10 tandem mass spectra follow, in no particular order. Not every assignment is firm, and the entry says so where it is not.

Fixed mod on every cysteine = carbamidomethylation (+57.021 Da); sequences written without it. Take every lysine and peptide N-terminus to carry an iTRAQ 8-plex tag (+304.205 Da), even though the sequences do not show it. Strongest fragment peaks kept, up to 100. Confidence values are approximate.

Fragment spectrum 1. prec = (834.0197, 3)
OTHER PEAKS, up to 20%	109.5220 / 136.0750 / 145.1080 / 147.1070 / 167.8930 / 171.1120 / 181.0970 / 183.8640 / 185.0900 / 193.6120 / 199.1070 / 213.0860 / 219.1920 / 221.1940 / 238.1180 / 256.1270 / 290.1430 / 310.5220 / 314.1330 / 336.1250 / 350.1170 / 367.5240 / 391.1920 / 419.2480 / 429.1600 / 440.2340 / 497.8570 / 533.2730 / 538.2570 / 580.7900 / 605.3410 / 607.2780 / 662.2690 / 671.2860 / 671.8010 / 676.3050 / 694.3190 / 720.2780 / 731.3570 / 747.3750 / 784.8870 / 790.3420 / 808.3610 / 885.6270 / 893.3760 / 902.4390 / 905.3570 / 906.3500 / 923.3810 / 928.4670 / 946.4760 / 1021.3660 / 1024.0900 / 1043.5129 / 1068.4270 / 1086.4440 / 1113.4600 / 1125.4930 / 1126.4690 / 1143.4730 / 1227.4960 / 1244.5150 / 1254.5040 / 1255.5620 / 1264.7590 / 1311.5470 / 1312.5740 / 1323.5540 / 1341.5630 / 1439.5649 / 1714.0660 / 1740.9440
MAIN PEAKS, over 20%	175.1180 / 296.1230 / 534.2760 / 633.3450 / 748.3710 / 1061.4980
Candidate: NDVDPTDPTGYDNSS[+79.9663]FTDR
Posterior probability: 0.85
Alternatives: NDVDPTDPTGYDNS[+79.9663]SFTDR (prob. 0.15)
PTMs: phosphorylation on S15; Precursor error: -0.4 ppm; Order not fixed by the main ion series: P5-T6, P8-Y11, N13-S15
Peak annotations for the first candidate:
175.12 y(1)
290.14 y(2)
391.19 y(3)
538.26 y(4)
906.35 y(7)
1021.37 y(8)
1439.56 y(12)
720.28 y(12) 2+
419.25 b(1)
534.28 b(2)
633.35 b(3)
748.37 b(4)
946.48 b(6)
1061.50 b(7)
607.28 y(5)-H3PO4
694.32 y(6)-H3PO4
808.36 y(7)-H3PO4
923.38 y(8)-H3PO4
1086.44 y(9)-H3PO4
1143.47 y(10)-H3PO4
1244.52 y(11)-H3PO4
1341.56 y(12)-H3PO4
671.29 y(12)-H3PO4 2+
731.36 b(4)-NH3
928.47 b(6)-H2O
1043.51 b(7)-H2O
605.34 a(3)
171.11 int. PT-CO
181.10 int. PT-H2O
185.09 int. DP-CO
199.11 int. PT
213.09 int. DP
238.12 int. PTG-H2O
256.13 int. PTG
296.12 int. DPT-H2O
314.13 int. DPT
429.16 int. DPTD
136.08 imm. Y

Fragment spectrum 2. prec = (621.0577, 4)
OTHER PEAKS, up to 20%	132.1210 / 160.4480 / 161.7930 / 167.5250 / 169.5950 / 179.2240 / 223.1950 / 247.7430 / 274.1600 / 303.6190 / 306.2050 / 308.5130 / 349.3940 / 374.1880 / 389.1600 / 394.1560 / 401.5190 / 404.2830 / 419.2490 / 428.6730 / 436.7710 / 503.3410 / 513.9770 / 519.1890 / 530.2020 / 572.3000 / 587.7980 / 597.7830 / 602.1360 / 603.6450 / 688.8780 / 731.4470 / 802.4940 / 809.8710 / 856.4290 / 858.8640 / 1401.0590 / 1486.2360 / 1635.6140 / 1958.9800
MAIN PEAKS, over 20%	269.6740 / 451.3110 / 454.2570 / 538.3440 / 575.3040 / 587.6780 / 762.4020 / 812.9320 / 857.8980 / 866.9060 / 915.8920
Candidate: NSS[+79.9663]PSTFNRPDENLSK
Posterior probability: 0.70
Alternatives: NS[+79.9663]SPSTFNRPDENLSK (prob. 0.25)
Peak annotations for the first candidate:
451.31 y(1)
538.34 y(2)
269.67 y(2) 2+
688.88 y(9) 2+
762.40 y(10) 2+
812.93 y(11) 2+
856.43 y(12) 2+
603.65 y(13) 3+
419.25 b(1)
858.86 b(12) 2+
915.89 b(13) 2+
575.30 b(3)-H3PO4
809.87 b(12)-H3PO4 2+
866.91 b(13)-H3PO4 2+

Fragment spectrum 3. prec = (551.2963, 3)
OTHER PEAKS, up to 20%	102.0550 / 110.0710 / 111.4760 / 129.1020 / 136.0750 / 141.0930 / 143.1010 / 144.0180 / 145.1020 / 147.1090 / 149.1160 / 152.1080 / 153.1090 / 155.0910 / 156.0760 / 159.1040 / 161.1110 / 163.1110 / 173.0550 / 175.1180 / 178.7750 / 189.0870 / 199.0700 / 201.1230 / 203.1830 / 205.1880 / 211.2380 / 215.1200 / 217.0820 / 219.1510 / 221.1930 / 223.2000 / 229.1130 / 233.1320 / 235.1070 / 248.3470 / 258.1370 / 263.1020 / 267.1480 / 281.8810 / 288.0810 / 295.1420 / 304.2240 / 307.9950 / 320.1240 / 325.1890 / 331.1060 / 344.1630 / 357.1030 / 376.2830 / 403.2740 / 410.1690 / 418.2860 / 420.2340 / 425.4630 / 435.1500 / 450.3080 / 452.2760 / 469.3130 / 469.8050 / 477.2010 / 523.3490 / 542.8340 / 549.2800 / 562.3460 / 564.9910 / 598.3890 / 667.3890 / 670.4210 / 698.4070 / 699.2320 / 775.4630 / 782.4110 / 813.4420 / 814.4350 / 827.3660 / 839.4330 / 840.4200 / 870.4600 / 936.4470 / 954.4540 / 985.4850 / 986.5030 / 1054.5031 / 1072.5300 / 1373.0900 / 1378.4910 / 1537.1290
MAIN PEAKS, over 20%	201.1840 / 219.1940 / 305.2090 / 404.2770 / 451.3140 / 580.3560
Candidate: VFFDGDSEK
Posterior probability: 0.99
Alternatives: none
PTMs: only the fixed ones; Precursor error: -2.7 ppm; Order not fixed by the main ion series: none
Peak annotations:
451.31 y(1)
580.36 y(2)
667.39 y(3)
782.41 y(4)
839.43 y(5)
954.45 y(6)
404.28 b(1)
698.41 b(3)
813.44 b(4)
870.46 b(5)
985.49 b(6)
562.35 y(2)-H2O
325.19 y(3)-H2O 2+
936.45 y(6)-H2O
1054.50 b(7)-H2O
376.28 a(1)
523.35 a(2)
670.42 a(3)
173.06 int. DG
189.09 int. SE-CO
199.07 int. SE-H2O
217.08 int. SE
235.11 int. FD-CO
263.10 int. FD
267.15 int. FF-CO
288.08 int. DGD
295.14 int. FF
320.12 int. FDG
410.17 int. FFD
435.15 int. FDGD
102.06 imm. E
305.21 cleaved tag

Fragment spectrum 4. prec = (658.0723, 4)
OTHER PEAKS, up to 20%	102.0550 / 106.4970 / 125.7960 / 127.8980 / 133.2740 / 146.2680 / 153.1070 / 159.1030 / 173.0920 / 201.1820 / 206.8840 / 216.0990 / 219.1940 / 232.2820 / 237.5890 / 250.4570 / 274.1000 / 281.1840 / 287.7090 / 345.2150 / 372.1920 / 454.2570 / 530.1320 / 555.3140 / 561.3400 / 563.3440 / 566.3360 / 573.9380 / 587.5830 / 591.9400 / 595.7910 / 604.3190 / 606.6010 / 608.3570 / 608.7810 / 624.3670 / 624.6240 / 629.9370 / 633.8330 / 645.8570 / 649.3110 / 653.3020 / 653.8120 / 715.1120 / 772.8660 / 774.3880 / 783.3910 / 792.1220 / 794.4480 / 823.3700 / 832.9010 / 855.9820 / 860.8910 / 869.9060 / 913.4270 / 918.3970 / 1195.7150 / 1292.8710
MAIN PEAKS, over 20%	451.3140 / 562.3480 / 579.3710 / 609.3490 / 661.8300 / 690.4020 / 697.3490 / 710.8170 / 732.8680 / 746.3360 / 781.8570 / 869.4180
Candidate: LRTYS[+79.9663]NADDAATGDSQQK
Posterior probability: 0.85
Alternatives: LRT[+79.9663]YSNADDAATGDSQQK (prob. 0.15)
PTMs: phosphorylation on S5; Precursor error: -1.6 ppm; Order not fixed by the main ion series: L1-A7, T12-G13, S15-Q16
Peak annotations for the first candidate:
451.31 y(1)
579.37 y(2)
595.79 b(7) 2+
653.30 b(8) 2+
710.82 b(9) 2+
746.34 b(10) 2+
781.86 b(11) 2+
860.89 b(13) 2+
918.40 b(14) 2+
562.35 y(2)-NH3
690.40 y(3)-NH3
604.32 b(8)-H3PO4 2+
661.83 b(9)-H3PO4 2+
697.35 b(10)-H3PO4 2+
732.87 b(11)-H3PO4 2+
783.39 b(12)-H3PO4 2+
823.37 b(12)-H2O 2+
869.42 b(14)-H3PO4 2+
653.81 precursor-NH3 4+
173.09 int. AT
274.10 int. TGD

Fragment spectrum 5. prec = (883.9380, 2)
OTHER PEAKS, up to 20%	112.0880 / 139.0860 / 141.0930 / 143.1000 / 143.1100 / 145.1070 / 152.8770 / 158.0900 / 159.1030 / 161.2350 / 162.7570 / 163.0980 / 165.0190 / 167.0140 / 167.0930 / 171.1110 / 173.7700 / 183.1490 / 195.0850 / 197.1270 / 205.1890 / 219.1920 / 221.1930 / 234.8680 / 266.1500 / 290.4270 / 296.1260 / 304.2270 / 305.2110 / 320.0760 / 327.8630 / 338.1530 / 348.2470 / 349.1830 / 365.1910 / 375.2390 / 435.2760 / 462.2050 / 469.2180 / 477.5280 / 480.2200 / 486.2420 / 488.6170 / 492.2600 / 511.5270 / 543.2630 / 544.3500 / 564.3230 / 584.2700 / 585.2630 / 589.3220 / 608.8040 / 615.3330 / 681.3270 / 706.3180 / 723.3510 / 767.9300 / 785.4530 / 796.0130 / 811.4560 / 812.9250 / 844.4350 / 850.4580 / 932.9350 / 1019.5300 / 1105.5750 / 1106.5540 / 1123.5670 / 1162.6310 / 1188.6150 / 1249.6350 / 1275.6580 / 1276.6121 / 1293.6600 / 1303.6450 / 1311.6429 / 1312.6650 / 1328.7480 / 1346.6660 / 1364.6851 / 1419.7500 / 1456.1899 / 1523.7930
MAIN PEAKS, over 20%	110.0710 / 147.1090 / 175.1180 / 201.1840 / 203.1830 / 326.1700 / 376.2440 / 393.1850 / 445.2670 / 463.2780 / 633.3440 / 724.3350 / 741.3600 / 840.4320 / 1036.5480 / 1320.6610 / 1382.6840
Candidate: ASTS[+79.9663]PVVPTGHSSR
Posterior probability: 0.98
Alternatives: none
PTMs: phosphorylation on S4; Precursor error: -3.0 ppm; Order not fixed by the main ion series: P5-V6
Peak annotations:
175.12 y(1)
349.18 y(3)
486.24 y(4)
543.26 y(5)
741.36 y(7)
840.43 y(8)
1036.55 y(10)
376.24 b(1)
463.28 b(2)
564.32 b(3)
1123.57 b(8)
158.09 y(1)-NH3
469.22 y(4)-NH3
723.35 y(7)-H2O
724.34 y(7)-NH3
1019.53 y(10)-NH3
1293.66 y(13)-H3PO4
445.27 b(2)-H2O
633.34 b(4)-H3PO4
1105.58 b(8)-H2O
348.25 a(1)
435.28 a(2)
167.09 int. GH-CO
195.09 int. GH
197.13 int. PV
393.19 int. PTGH
480.22 int. PTGHS
110.07 imm. H
305.21 cleaved tag

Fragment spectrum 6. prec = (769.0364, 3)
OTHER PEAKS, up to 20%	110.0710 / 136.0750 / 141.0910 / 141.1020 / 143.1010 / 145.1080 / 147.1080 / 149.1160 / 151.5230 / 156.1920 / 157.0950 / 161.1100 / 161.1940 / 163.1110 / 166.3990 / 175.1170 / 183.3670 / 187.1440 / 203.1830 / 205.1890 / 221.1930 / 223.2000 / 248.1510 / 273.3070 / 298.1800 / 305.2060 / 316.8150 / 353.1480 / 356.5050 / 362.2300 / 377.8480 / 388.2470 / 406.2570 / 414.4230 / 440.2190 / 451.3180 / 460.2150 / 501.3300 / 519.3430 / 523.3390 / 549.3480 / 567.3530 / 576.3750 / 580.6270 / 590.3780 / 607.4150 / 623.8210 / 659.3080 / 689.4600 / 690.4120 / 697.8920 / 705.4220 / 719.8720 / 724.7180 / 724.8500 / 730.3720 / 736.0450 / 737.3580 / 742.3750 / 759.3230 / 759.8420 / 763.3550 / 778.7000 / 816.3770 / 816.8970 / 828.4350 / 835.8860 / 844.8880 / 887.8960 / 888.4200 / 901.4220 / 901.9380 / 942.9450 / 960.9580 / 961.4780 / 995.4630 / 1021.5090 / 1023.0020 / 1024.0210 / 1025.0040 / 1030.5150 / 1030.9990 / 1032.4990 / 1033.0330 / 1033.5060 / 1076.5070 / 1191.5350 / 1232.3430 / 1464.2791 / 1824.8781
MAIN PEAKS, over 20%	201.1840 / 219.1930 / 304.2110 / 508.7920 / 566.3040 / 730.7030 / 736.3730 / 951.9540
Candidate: TLGNS[+79.9663]SDDDFFDRK
Posterior probability: 0.90
Alternatives: TLGNSS[+79.9663]DDDFFDRK (prob. 0.05)
PTMs: phosphorylation on S5; Precursor error: -0.5 ppm; Order not fixed by the main ion series: S6-D7, F10-D12
Peak annotations for the first candidate:
451.32 y(1)
607.42 y(2)
304.21 y(2) 2+
508.79 y(5) 2+
566.30 y(6) 2+
623.82 y(7) 2+
724.85 y(9) 2+
406.26 b(1)
519.34 b(2)
576.38 b(3)
690.41 b(4)
705.42 y(3)-NH3
816.38 y(11)-H3PO4 2+
844.89 y(12)-H3PO4 2+
901.42 y(13)-H3PO4 2+
501.33 b(2)-H2O
961.48 b(7)-H3PO4
1076.51 b(8)-H3PO4
1191.54 b(9)-H3PO4
736.37 precursor-H3PO4 3+
763.36 precursor-NH3 3+

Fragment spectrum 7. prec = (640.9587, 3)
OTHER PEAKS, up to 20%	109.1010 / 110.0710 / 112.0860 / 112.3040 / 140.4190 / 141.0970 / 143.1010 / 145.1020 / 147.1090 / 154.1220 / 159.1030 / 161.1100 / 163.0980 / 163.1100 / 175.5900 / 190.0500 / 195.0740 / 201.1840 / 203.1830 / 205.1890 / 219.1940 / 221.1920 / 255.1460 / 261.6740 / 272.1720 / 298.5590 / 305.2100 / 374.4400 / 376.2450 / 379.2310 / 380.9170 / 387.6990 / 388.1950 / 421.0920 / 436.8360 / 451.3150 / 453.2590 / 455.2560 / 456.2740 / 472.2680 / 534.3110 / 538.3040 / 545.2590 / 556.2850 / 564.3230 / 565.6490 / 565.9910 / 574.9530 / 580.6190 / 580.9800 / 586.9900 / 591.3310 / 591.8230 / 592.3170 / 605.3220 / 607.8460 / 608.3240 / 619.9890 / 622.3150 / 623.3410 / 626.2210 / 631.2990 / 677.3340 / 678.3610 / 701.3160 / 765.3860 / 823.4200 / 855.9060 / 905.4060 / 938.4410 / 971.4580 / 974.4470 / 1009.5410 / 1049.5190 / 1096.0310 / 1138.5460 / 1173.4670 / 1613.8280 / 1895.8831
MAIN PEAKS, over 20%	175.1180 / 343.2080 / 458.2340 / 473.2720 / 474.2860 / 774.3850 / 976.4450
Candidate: SATNSSGS[+79.9663]APGNFSPR
Posterior probability: 0.45
Alternatives: SATNS[+79.9663]SGSAPGNFSPR (prob. 0.20); SATNSS[+79.9663]GSAPGNFSPR (prob. 0.20)
Peak annotations for the first candidate:
175.12 y(1)
272.17 y(2)
677.33 y(6)
774.39 y(7)
387.70 y(7) 2+
564.32 b(3)
678.36 b(4)
765.39 b(5)
255.15 y(2)-NH3
971.46 y(10)-H3PO4
1049.52 b(9)-H3PO4
112.09 imm. R-NH3
305.21 cleaved tag

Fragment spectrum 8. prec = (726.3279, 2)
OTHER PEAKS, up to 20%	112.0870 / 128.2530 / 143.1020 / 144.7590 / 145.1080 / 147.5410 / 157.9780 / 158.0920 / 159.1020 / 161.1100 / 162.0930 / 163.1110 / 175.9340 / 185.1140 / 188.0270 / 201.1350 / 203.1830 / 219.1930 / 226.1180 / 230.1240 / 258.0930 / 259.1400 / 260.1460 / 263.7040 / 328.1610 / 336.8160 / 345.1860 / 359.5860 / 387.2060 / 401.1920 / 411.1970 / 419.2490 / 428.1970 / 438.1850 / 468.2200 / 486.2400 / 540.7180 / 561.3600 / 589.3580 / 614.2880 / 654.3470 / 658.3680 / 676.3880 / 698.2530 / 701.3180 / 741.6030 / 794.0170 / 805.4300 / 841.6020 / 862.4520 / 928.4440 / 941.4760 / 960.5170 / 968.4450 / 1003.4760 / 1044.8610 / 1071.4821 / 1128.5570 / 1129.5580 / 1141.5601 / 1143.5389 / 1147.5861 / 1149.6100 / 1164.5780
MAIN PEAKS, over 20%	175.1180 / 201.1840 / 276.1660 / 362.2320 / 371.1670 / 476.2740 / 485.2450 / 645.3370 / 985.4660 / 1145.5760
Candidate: GGGLSEGM[+15.9949]S[+79.9663]TR
Posterior probability: 0.95
Alternatives: none
PTMs: oxidation on M8 and phosphorylation on S9; Precursor error: -1.2 ppm; Order not fixed by the main ion series: M8-S9
Peak annotations:
175.12 y(1)
276.17 y(2)
362.23 b(1)
419.25 b(2)
476.27 b(3)
589.36 b(4)
676.39 b(5)
805.43 b(6)
862.45 b(7)
158.09 y(1)-NH3
259.14 y(2)-NH3
345.19 y(3)-H3PO4
561.36 a(4)
112.09 imm. R-NH3

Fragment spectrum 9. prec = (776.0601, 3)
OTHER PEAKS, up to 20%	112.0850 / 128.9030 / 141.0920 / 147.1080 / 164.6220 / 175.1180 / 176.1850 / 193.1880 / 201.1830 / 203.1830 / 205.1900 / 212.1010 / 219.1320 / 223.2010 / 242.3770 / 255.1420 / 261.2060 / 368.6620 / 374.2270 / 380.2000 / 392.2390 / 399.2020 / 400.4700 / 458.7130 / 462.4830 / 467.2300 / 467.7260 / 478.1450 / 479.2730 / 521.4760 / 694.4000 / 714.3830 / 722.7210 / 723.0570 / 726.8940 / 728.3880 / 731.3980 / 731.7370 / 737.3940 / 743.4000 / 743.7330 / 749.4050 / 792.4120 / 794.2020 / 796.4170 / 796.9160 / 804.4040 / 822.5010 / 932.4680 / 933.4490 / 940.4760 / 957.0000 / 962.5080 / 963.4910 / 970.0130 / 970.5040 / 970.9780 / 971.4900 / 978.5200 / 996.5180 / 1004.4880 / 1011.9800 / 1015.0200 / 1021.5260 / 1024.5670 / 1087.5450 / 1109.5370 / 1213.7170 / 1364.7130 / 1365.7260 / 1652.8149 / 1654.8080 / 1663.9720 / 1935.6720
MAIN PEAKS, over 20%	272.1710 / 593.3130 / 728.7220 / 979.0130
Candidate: SSNPNEATLSTPLRTT[+79.9663]PR
Posterior probability: 0.90
Alternatives: none
PTMs: phosphorylation on T16; Precursor error: -2.1 ppm; Order not fixed by the main ion series: P4-N5, T8-S10, T11-T16
Peak annotations:
175.12 y(1)
272.17 y(2)
1021.53 y(8)
392.24 b(1)
479.27 b(2)
593.31 b(3)
804.40 b(5)
933.45 b(6)
1004.49 b(7)
255.14 y(2)-NH3
822.50 y(7)-H3PO4
1087.55 b(8)-H2O
979.01 b(16)-H3PO4 2+
743.40 precursor-H3PO4 3+
212.10 int. NP
112.09 imm. R-NH3
743.73 precursor-H3PO4 3+ iso1

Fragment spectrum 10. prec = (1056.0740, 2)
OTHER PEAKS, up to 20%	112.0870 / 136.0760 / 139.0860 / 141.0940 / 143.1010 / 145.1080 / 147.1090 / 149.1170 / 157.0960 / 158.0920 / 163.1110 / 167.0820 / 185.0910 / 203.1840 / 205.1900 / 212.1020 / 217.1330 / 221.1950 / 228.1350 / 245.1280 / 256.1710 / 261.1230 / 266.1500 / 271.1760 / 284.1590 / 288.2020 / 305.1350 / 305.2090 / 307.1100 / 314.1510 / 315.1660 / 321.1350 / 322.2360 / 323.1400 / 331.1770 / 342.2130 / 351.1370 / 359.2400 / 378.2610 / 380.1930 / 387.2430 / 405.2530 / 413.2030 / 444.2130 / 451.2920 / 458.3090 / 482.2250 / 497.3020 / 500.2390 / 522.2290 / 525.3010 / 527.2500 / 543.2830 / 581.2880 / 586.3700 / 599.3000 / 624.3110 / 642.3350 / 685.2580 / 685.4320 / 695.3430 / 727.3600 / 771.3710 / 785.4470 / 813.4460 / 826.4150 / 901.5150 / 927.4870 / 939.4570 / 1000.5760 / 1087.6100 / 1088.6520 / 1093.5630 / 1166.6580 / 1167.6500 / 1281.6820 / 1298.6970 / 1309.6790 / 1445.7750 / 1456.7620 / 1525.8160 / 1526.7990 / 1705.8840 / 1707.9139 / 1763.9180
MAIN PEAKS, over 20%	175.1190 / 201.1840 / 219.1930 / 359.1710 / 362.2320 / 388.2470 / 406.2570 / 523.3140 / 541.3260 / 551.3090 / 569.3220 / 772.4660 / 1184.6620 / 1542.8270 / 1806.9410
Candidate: TYPFNPSVESVQVALR
Posterior probability: 0.99
Alternatives: none
PTMs: only the fixed ones; Precursor error: -1.5 ppm; Order not fixed by the main ion series: none
Peak annotations:
175.12 y(1)
288.20 y(2)
359.24 y(3)
458.31 y(4)
586.37 y(5)
685.43 y(6)
772.47 y(7)
901.52 y(8)
1000.58 y(9)
1087.61 y(10)
1184.66 y(11)
1298.70 y(12)
1445.78 y(13)
1542.83 y(14)
1705.88 y(15)
406.26 b(1)
569.32 b(2)
813.45 b(4)
927.49 b(5)
158.09 y(1)-NH3
271.18 y(2)-NH3
342.21 y(3)-NH3
1166.66 y(11)-H2O
1281.68 y(12)-NH3
1525.82 y(14)-NH3
551.31 b(2)-H2O
1093.56 b(7)-H2O
378.26 a(1)
541.33 a(2)
785.45 a(4)
157.10 int. PS-CO
167.08 int. PS-H2O
185.09 int. PS
212.10 int. NP
217.13 int. PF-CO
228.14 int. VQ
245.13 int. PF
261.12 int. YP
266.15 int. PSV-H2O
284.16 int. PSV
315.17 int. SVQ
359.17 int. PFN
413.20 int. PSVE
599.30 int. PSVESV
112.09 imm. R-NH3
136.08 imm. Y

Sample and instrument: Sample source (organism): Phaeodactylum tricornutum. The sample was digested using trypsin. Spectra were acquired on LTQ Orbitrap Velos.